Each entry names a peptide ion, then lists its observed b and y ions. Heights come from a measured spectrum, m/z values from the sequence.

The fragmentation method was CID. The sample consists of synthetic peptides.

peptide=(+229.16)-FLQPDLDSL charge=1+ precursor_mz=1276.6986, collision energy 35
377.239[700](b1) 490.323[1700](b2) 618.381[7402](b3)
659.325[900](y6) 715.434[100](b4) 787.383[100](y7)
830.461[5898](b5) 900.467[200](y8) 943.545[1500](b6)
1058.572[10000](b7) 1145.604[1801](b8)

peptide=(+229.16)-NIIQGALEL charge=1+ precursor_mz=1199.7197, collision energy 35
344.213[500](b1) 457.297[2200](b2) 570.381[3301](b3)
698.440[4299](b4) 755.461[3101](b5) 826.498[7798](b6)
939.582[7798](b7) 1068.625[10000](b8)

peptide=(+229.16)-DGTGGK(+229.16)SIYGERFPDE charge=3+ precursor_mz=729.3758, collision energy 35
345.197[2500](b1) 360.140[1000](y3) 487.787[1000](b6++)
507.209[1000](y4) 531.303[3001](b7++) 560.288[7002](b4)
587.845[3001](b8++) 663.310[2001](y5) 669.377[2500](b9++)
697.888[1500](b10++) 762.409[5501](b11++) 813.920[500](y12++)
840.459[1000](b12++) 842.431[1000](y13++) 849.374[1500](y7)
892.954[1000](y14++) 921.465[10000](y15++) 1012.437[2001](y8)
1212.553[500](y10)

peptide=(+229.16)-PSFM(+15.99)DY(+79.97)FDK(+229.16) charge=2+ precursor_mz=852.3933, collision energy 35
376.276[10000](y1) 414.255[1300](b2) 491.303[500](y2)
561.323[1600](b3) 638.371[500](y3) 645.769[200](y7++)
708.359[800](b4) 823.386[5098](b5) 881.401[6602](y4)
996.428[1400](y5) 1066.415[200](b6) 1143.463[1000](y6)
1213.484[400](b7) 1290.531[700](y7) 1328.511[7202](b8)
1377.564[400](y8)

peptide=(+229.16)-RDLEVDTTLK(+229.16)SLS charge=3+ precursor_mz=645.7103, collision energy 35
251.153[1013](b2++) 307.695[253](b3++) 372.216[1646](b4++)
386.271[127](b1) 421.750[886](b5++) 479.264[10000](b6++)
501.298[886](b2) 529.788[1140](b7++) 547.319[127](y8++)
580.311[1140](b8++) 596.853[633](y9++) 614.382[633](b3)
663.424[1772](y4) 743.425[380](b4) 775.430[253](y12++)
776.508[1392](y5) 815.482[2911](b10++) 842.493[506](b5)
858.998[759](b11++) 877.556[759](y6) 915.540[253](b12++)
957.520[506](b6) 978.603[3164](y7) 1058.568[127](b7)
1093.630[253](y8) 1192.699[253](y9) 1434.825[253](y11)

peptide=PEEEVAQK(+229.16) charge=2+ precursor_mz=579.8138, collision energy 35
227.103[1801](b2) 337.724[200](y4++) 356.145[3000](b3)
376.276[10000](y1) 402.245[100](y5++) 466.766[1100](y6++)
485.188[5498](b4) 504.334[8701](y2) 531.287[1100](y7++)
575.371[5801](y3) 584.256[400](b5) 655.293[3501](b6)
674.440[4399](y4) 783.352[2000](b7) 803.482[2000](y5)
932.525[2700](y6) 1061.568[100](y7)

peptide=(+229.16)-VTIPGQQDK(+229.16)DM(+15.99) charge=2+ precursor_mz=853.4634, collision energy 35
329.239[1053](b1) 430.286[2632](b2) 543.370[5791](b3)
582.282[526](y8++) 638.338[1578](y3) 713.427[526](b9++)
770.940[10000](b10++) 1068.589[2632](b8) 1163.556[7368](y8)
1377.688[1053](y10)

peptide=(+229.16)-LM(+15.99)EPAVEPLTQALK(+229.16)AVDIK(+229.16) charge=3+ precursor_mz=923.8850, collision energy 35
343.254[600](b1) 376.276[1000](y1) 489.360[5200](y2)
490.290[1400](b2) 566.379[400](y6++) 604.387[1100](y3)
619.332[1000](b3) 622.921[500](y7++) 658.439[500](y8++)
703.455[800](y4) 722.469[300](y9++) 772.992[400](y10++)
774.492[1700](y5) 787.422[400](b5) 878.061[2100](y12++)
886.491[600](b6) 942.582[400](y13++) 992.116[500](y14++)
998.581[1899](b14++) 1015.533[1500](b7) 1027.635[100](y15++)
1034.100[700](b15++) 1076.161[5298](y16++) 1083.634[1400](b16++)
1131.750[1300](y6) 1141.148[10000](b17++) 1197.690[1200](b18++)
1214.200[700](y18++) 1225.670[200](b9) 1244.834[500](y7)
1315.871[300](y8) 1443.930[200](y9) 1525.813[100](b12)
1544.978[100](y10) 1755.114[200](y12)

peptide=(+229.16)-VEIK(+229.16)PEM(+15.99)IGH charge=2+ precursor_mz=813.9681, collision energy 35
301.634[700](y5++) 326.182[300](y3) 329.239[1200](b1)
458.281[3201](b2) 473.218[600](y4) 513.342[200](b5++)
571.365[2100](b3) 577.863[3899](b6++) 585.331[200](y8++)
602.260[100](y5) 649.852[300](y9++) 651.381[4099](b7++)
699.313[5298](y6) 707.923[5698](b8++) 736.433[10000](b9++)
928.623[8799](b4) 1025.676[200](b5) 1056.571[1801](y7)
1154.719[2000](b6) 1169.655[1899](y8) 1298.698[1200](y9)
1301.754[600](b7) 1414.838[500](b8) 1471.859[2100](b9)